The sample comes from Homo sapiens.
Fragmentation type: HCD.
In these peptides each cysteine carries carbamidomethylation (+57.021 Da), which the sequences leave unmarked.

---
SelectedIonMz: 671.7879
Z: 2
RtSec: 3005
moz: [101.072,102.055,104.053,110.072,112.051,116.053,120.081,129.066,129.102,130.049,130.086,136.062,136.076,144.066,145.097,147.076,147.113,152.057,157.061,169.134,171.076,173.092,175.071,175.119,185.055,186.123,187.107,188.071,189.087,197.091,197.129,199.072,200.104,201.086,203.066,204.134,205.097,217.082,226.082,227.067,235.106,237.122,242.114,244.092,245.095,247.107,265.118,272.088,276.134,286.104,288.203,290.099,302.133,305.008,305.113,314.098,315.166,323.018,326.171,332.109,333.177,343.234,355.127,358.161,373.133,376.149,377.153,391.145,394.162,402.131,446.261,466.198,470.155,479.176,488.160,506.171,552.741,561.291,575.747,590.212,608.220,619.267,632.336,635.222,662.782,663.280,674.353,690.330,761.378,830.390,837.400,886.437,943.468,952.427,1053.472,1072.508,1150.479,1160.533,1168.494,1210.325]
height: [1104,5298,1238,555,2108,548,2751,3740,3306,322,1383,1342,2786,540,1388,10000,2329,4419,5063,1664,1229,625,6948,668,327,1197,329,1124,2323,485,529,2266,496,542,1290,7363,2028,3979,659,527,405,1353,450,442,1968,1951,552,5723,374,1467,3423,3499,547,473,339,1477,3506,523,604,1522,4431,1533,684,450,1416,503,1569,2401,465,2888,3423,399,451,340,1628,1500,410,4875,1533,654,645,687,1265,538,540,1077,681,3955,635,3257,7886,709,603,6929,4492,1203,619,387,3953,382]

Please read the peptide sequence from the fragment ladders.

The precursor m/z of 671.7879 at charge 2+ translates to a neutral mass of 1341.561 Da.

Reading the y ions from the C-terminus, with water plus a proton (19.018) as the start:
y1 147.113: +128.095 = K
y2 204.134: +57.021 = G
y3 333.177: +129.043 = E
y4 446.261: +113.084 = L/I
y5 561.291: +115.030 = D
y6 690.330: +129.039 = E
y7 837.400: +147.070 = F
y8 952.427: +115.027 = D
y9 1053.472: +101.045 = T
y10 1168.494: +115.022 = D
Spacing between the final y ion and MH+: 174.07 = possibly S + S

b series read N-terminus first; origin at a proton (1.007):
b2 175.071: +174.064 = possibly S + S
b3 290.099: +115.028 = D
b4 391.145: +101.046 = T
b5 506.171: +115.026 = D

Putting the steps together: <174.064>DTDFEDLEGK. This is not a full sequence. Each L may be isoleucine.

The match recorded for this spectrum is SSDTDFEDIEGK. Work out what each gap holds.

174.064 Da is SS, whose residues add up to 174.064.
Peptide mass: 1341.557 Da (calculated).

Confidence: firm
Assigned peaks: 102.06 -> E immonium | 120.08 -> F immonium | 129.10 -> y1-H2O | 130.09 -> y1-NH3 | 147.08 -> a2 | 147.11 -> y1 | 157.06 -> b2-H2O | 175.07 -> b2 | 185.06 -> SD-H2O internal | 186.12 -> y2-H2O | 187.11 -> y2-NH3 | 189.09 -> DT-CO internal | 199.07 -> DT-H2O internal | 203.07 -> SD internal | 204.13 -> y2 | 217.08 -> DT internal | 272.09 -> b3-H2O | 290.10 -> b3 | 314.10 -> DTD-H2O internal | 315.17 -> y3-H2O | 332.11 -> DTD internal | 333.18 -> y3 | 358.16 -> EDI internal | 373.13 -> b4-H2O | 391.15 -> b4 | 446.26 -> y4 | 479.18 -> DTDF internal | 488.16 -> b5-H2O | 506.17 -> b5 | 561.29 -> y5 | 575.75 -> y10-H2O++ | 619.27 -> y11-H2O++ | 662.78 -> parent-H2O++ | 690.33 -> y6 | 837.40 -> y7 | 952.43 -> y8 | 1053.47 -> y9 | 1168.49 -> y10